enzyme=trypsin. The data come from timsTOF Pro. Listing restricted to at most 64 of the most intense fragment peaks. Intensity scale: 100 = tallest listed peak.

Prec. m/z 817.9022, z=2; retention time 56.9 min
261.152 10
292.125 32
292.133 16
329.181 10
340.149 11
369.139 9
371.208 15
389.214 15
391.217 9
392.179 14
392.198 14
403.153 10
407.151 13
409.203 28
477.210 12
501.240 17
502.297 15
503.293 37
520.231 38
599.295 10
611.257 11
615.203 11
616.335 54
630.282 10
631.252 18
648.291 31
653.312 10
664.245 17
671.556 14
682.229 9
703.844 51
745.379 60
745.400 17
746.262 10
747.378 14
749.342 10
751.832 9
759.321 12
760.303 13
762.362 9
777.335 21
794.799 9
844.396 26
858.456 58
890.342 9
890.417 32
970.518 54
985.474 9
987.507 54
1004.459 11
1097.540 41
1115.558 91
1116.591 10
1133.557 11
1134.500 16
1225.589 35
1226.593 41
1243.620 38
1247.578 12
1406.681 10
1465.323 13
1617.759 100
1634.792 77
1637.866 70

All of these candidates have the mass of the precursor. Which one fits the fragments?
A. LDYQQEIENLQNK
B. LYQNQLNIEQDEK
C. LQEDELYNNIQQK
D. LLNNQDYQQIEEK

LDYQQEIENLQNK, option A. Ion types: b and y; matched: 16 for A, 2 for B, 0 for C and 0 for D.

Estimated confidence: confident
Marked peaks:
261.152	y2
389.214	y3
502.297	y4
616.335	y5
745.379	y6
858.456	y7
987.507	y8
1115.558	y9
1243.620	y10
1406.681	y11
703.844	y11^2+
392.179	b3
520.231	b4
648.291	b5
777.335	b6
890.417	b7
1097.540	y9-H2O
1226.593	y10-NH3
630.282	b5-H2O
759.321	b6-H2O
760.303	b6-NH3
749.342	a6
1634.792	p
292.125	YQ internal
407.151	DYQ internal